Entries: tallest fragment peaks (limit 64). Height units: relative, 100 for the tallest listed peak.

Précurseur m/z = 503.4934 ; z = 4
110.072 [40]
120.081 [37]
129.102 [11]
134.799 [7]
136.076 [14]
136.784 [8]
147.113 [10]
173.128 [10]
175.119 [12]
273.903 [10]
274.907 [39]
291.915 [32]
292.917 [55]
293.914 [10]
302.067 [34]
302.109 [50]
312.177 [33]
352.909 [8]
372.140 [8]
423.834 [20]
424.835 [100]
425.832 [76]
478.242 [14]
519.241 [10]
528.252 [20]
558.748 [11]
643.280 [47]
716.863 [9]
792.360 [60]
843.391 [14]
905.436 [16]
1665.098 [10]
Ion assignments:
- y1, 175.119
- y2, 312.177
- y4, 528.252
- y5, 643.280
- y7, 843.391
- b9-H2O 2+, 519.241
- Imm-H, 110.072
Best match: M[+15.9949]ELEALHQSLSIDSEHR (prob. 0.90)
Mass error: -1.6 ppm | Matched intensity: 21% | Backbone bonds with an ion: 5 of 16 | Residues whose order the peaks leave open: M1-L10, S11-I12, S14-E15

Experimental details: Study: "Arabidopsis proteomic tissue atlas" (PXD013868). The biological source of the sample is Arabidopsis thaliana. Experimental condition: strain: Columbia-0; genotype: wild type. The protease used was trypsin. MS2 spectra: HCD, acquired on Q Exactive HF.